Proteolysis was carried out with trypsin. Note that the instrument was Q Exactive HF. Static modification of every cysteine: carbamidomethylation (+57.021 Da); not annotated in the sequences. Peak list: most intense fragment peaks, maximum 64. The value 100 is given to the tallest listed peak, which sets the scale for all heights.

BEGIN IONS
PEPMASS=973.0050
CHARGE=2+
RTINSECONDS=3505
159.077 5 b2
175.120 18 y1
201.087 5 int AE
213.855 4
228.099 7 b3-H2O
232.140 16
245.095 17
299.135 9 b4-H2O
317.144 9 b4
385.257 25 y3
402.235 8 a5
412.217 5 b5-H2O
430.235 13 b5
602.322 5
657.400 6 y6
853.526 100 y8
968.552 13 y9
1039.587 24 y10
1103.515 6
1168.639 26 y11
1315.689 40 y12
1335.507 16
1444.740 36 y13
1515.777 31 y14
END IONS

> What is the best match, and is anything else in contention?
ASSALAEFEADPVSGKPIR
Conf.: 99%

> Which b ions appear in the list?
b2, b4 and b5.

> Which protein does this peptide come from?
Type I DNA topoisomerase (topA, A0ACD4B3D9, Microbacterium maritypicum), residues 817 to 835 (other genes whose proteins hold it: 1).